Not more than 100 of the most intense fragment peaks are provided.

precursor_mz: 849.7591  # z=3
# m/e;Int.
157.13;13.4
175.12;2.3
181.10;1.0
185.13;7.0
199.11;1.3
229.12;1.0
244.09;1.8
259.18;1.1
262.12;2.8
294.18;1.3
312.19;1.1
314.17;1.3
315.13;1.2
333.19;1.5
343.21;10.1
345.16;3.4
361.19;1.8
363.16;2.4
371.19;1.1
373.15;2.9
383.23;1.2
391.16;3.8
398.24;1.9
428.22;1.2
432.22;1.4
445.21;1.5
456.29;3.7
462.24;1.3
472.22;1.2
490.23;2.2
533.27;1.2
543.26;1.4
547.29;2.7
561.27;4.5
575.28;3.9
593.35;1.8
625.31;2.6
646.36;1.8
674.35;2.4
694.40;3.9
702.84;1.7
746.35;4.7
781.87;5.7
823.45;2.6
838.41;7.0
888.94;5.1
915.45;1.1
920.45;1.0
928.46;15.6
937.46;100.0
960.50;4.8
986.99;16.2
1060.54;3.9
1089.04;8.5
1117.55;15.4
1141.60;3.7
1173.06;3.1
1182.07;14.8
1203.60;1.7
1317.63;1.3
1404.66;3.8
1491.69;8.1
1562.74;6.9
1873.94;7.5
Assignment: AIEGGFVPTLASSNNEHETHLPAR, probability 99%
Modified residues: none | Formula: C110H171N33O37 | Matched intensity: 89% | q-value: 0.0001 | Measured neutral mass: 2546.255 Da
Labelled peaks:
937.46 y17++
986.99 y18++
928.46 y17-H2O++
1117.55 y21++
1182.07 y22++
157.13 a2
343.21 y3
1089.04 y20++
1491.69 y13
1873.94 y17
838.41 y15++
185.13 b2
1562.74 y14
781.87 y14++
888.94 y16++
960.50 y8
746.35 y13++
575.28 b6
1060.54 y19++
694.40 y6
391.16 internal-EGGF
1404.66 y12
456.29 y4
1173.06 y22-H2O++
262.12 internal-GGF
547.29 a6
823.45 y7
674.35 b7
175.12 y1
593.35 y5
361.19 internal-GGFV
244.09 internal-NE
646.36 a7
1203.60 y10
702.84 y12++
294.18 internal-PTL-H2O
199.11 internal-PT
314.17 b3
1317.63 y11
428.22 b5
383.23 internal-PTLA
312.19 internal-PTL
371.19 b4
181.10 internal-PT-H2O

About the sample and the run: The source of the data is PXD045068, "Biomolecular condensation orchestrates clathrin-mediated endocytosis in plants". The sample was prepared from Arabidopsis thaliana. PSB-D Arabidopsis cell suspension cultures expressing AtEH1-linker-TurboID; biotinylated proteins streptavidin-enriched and digested; LC-MS/MS on Q Exactive; Mascot search; enrichment scored against unrelated-bait TurboID datasets. Conditions of this sample: strain: PSB-D; material: cell suspension culture. Proteolysis: trypsin. The spectra were recorded on Q Exactive.